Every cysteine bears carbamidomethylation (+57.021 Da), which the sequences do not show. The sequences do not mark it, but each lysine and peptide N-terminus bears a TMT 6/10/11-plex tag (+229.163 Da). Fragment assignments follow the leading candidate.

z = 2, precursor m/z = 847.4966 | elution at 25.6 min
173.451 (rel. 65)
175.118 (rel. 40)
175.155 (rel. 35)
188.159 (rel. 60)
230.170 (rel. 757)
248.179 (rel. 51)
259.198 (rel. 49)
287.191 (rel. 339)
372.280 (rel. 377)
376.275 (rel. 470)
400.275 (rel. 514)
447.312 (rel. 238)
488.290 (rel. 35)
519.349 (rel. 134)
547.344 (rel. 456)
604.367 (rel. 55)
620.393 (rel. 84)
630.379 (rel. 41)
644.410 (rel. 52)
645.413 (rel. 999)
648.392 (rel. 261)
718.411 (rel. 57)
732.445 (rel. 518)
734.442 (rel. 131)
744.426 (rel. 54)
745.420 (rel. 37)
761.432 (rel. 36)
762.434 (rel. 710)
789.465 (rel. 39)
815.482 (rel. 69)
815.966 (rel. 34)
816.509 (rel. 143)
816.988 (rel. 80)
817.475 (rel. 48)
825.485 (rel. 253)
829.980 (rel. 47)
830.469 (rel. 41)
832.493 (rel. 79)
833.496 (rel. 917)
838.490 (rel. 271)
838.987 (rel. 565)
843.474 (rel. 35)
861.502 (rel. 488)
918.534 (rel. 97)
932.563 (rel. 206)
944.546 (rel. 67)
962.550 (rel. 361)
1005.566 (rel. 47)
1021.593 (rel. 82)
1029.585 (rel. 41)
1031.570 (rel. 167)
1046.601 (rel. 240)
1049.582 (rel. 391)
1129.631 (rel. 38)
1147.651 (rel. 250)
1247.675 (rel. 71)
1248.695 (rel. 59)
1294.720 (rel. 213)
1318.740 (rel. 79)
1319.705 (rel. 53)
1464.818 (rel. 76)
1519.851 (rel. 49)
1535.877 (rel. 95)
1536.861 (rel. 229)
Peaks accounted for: 376.28 -> y1 +K | 447.31 -> y2 +A | 645.41 -> y4 +PT | 732.45 -> y5 +S | 833.50 -> y6 +T | 932.56 -> y7 +V | 1046.60 -> y8 +N | 1147.65 -> y9 +T | 1294.72 -> y10 +F | 287.19 -> b1 +G | 400.28 -> b2 +I | 547.34 -> b3 +F | 648.39 -> b4 +T | 762.43 -> b5 +N | 861.50 -> b6 +V | 962.55 -> b7 +T | 1049.58 -> b8 +S | 1247.68 -> b10 +PT | 815.48 -> y6-H2O | 1029.59 -> y8-NH3 | 630.38 -> b4-H2O | 744.43 -> b5-H2O | 944.55 -> b7-H2O | 1031.57 -> b8-H2O | 259.20 -> a1 | 372.28 -> a2 | 519.35 -> a3 | 620.39 -> a4 | 734.44 -> a5 | 1021.59 -> a8 | 838.49 -> precursor-H2O++ | 838.99 -> precursor-NH3++ | 230.17 -> intact tag
Peptide candidates:
1. GIFTNVTSPTAK, 0.99
Elemental formula: C71[13C]8H130N16[15N]2O22
Calculated monoisotopic mass: 1692.9816 Da
Share of listed intensity explained: 83%
Backbone bonds with an ion: 10 of 11
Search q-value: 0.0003
Neutral mass: 1692.979 Da

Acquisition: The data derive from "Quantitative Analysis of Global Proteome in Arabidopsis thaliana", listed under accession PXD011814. Sample: Arabidopsis thaliana. Experimental condition: material: seedling. Digest: trypsin. How were the spectra acquired? On Q Exactive, using HCD.